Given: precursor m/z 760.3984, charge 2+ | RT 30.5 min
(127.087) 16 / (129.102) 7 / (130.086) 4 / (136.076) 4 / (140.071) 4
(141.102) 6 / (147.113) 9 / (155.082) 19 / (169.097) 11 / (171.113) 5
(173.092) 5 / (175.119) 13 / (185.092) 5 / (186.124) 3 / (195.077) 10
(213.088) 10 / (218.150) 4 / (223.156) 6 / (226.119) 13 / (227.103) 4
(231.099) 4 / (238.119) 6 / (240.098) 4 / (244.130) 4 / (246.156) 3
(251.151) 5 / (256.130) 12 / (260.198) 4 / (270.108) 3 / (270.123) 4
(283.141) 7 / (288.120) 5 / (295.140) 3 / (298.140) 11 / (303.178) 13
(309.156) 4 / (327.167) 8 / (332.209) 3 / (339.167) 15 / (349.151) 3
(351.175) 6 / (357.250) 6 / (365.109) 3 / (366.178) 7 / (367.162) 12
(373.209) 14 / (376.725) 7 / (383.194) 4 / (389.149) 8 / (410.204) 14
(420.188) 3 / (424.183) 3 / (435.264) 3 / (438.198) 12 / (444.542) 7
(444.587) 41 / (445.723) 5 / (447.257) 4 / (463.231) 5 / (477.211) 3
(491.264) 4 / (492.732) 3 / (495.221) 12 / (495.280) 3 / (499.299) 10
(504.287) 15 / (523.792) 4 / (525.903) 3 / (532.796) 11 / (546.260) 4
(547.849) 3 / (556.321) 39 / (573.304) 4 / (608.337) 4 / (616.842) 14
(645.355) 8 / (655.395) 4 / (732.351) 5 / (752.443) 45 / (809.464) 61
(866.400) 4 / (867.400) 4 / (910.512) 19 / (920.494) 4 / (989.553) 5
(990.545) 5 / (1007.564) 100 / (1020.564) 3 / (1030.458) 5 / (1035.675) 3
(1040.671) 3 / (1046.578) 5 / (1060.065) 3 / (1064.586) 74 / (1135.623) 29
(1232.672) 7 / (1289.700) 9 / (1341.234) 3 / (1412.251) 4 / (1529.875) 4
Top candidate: ETGPAGPTGPVGPVGAR (0.99)
PTMs: none
Monoisotopic mass: 1518.7791 Da
Matched intensity: 67%
Cleavages seen: 14 of 16
Residues whose order the peaks leave open: E1-T2, P13-V14
What each peak is: 175.119 [y1], 246.156 [y2], 303.178 [y3], 499.299 [y5], 556.321 [y6], 655.395 [y7], 752.443 [y8], 376.725 [y8^2+], 809.464 [y9], 910.512 [y10], 1007.564 [y11], 504.287 [y11^2+], 1064.586 [y12], 532.796 [y12^2+], 1135.623 [y13], 1232.672 [y14], 616.842 [y14^2+], 1289.700 [y15], 645.355 [y15^2+], 231.099 [b2], 288.120 [b3], 989.553 [y11-H2O], 990.545 [y11-NH3], 495.280 [y11-H2O^2+], 1046.578 [y12-H2O], 523.792 [y12-H2O^2+], 213.088 [b2-H2O], 270.108 [b3-H2O], 367.162 [b4-H2O], 438.198 [b5-H2O], 495.221 [b6-H2O], 127.087 [int(GP-CO)], 141.102 [int(PA-CO)], 155.082 [int(GP)], 169.097 [int(PA)], 226.119 [int(GPA)], 238.119 [int(TGP-H2O)], 256.130 [int(TGP)], 283.141 [int(GPAG)], 327.167 [int(TGPA)]

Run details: Species: Homo sapiens. Recorded for this sample: clinical group: histologically normal; time: adult; material: esophagus; extract: basic reversed-phase peptide fractionation; method: basic reversed-phase fractionation, LTQ Orbitrap Elite; fraction: 16. Fragmentation: HCD.